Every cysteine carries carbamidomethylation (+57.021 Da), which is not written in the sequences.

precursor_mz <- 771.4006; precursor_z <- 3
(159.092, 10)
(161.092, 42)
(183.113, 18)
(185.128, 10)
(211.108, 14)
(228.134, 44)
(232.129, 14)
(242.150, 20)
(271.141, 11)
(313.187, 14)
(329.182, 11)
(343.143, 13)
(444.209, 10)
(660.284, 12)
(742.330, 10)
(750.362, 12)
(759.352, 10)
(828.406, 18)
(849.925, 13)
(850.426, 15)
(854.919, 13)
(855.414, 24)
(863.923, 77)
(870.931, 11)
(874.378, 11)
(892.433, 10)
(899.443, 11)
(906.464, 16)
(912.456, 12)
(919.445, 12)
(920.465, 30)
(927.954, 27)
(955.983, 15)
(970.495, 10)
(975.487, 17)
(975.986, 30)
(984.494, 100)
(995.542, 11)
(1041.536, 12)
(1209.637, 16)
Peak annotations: b(19)++ = 984.494 | b(16)++ = 863.923 | b(2) = 228.134 | y(2) = 161.092 | b(17)++ = 920.465 | b(19)-NH3++ = 975.986 | b(16)-NH3++ = 855.414 | int IAG = 242.150 | b(15)++ = 828.406 | b(19)-H2O++ = 975.487 | b(18)++ = 955.983 | int QAI = 313.187 | y(3) = 232.129 | b(2)-NH3 = 211.108 | b(16)-H2O++ = 854.919 | b(6) = 660.284 | int AAQ = 271.141 | b(3) = 329.182 | b(8) = 874.378 | int AI = 185.128 | b(7)-NH3 = 742.330 | b(4) = 444.209 | b(7) = 759.352
Proposed peptides: {"LNTDTDVDVKHFAAQAIAGIAAA": "99%"}
Modified residues: none | Calculated monoisotopic mass: 2311.1808 Da | Precursor error: -0.4 ppm | Matched intensity: 71% | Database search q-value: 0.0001 | Species: Drosophila melanogaster | Observed mass: 2311.180 Da | Order not fixed by the main ion series: L1-N2, T5-D6, V9-Q15

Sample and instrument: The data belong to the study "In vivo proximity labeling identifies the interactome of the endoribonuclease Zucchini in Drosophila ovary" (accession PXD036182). The sample was prepared from Drosophila melanogaster. Experimental condition: material: ovary; genotype: transgenic Zucchini-TurboID; treatment: bait: Zucchini-TurboID; extract: streptavidin-enriched biotinylated peptides. The digest was prepared with trypsin. For these measurements the instrument was Orbitrap Eclipse and fragmentation was done by HCD.